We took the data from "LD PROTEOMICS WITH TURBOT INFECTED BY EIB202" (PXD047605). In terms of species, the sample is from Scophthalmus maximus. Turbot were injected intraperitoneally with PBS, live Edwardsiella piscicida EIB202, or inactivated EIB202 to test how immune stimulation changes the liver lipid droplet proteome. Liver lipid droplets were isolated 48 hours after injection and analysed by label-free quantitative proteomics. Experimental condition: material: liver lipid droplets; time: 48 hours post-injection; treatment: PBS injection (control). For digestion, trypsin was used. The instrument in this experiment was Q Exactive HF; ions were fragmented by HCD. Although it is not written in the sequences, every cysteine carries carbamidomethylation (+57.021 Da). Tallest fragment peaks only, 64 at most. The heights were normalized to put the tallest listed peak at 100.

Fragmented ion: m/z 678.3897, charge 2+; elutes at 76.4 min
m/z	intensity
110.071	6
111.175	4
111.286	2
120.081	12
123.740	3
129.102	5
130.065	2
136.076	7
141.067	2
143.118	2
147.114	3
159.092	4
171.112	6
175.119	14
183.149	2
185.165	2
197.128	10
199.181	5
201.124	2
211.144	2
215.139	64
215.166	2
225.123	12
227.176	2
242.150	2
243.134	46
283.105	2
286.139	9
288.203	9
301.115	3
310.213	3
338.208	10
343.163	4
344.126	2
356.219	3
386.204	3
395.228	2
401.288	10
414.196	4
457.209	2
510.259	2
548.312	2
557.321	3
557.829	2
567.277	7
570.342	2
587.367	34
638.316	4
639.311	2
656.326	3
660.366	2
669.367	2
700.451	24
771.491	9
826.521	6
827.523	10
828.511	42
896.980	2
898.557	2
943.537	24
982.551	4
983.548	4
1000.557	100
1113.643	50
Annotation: 175.119 (y1 +R); 288.203 (y2 +L); 401.288 (y3 +L); 587.367 (y4 +W); 700.451 (y5 +I); 771.491 (y6 +A); 828.511 (y7 +G); 943.537 (y8 +D); 1000.557 (y9 +G); 1113.643 (y10 +L); 557.321 (y10(2+)); 243.134 (b2 +EL); 356.219 (b3 +L); 656.326 (b7); 570.342 (y4-17); 982.551 (y9-18); 225.123 (b2-18); 338.208 (b3-18); 395.228 (b4-18); 510.259 (b5-18); 567.277 (b6-18); 638.316 (b7-18); 215.139 (a2); 143.118 (internal LG-28); 171.112 (internal LG); 199.181 (internal LL-28); 227.176 (internal LL); 242.150 (internal GAI); 286.139 (internal LGD); 301.115 (internal GDGA); 343.163 (internal LGDG); 159.092 (immonium W); 983.548 (y9-18 13C)
Matches:
1) ELLGDGAIWLLR [0.99]
Mods: none
Formula: C63H102N16O17
Precursor error: +2.9 ppm
Intensity explained: 82%
Cleavages seen: 10 of 11
Observed mass: 1354.765 Da